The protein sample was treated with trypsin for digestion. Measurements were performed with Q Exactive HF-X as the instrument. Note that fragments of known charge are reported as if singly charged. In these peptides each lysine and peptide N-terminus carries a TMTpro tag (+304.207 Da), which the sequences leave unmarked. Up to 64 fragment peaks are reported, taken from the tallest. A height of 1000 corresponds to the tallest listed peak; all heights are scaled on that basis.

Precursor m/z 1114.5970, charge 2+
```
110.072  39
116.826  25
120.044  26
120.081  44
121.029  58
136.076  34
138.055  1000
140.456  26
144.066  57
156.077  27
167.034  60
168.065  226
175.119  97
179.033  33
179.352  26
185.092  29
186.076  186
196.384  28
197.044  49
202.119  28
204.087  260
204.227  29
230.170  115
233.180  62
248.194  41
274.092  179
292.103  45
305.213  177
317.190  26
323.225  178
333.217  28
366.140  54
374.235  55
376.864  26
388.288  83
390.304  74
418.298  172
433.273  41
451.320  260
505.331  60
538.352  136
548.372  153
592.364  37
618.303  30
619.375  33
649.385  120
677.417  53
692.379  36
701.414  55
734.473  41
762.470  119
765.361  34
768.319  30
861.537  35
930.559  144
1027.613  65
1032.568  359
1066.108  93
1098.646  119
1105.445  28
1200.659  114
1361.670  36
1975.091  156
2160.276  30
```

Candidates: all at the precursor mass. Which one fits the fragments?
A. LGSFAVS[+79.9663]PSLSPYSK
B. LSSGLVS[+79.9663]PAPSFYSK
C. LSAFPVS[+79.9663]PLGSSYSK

B. b and y ions that find a matching peak: 4 for A, 11 for B and 5 for C.

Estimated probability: 0.99
Identified fragments:
120.081  imm(F)
136.076  imm(Y)
305.213  tag ion
390.304  a1
418.298  b1
451.320  y1
505.331  b2
538.352  y2
592.364  b3
649.385  b4
701.414  y3
734.473  a5
762.470  b5
861.537  b6
930.559  b7-H3PO4
1027.613  b8-H3PO4
1032.568  y6
1098.646  b9-H3PO4
1200.659  y8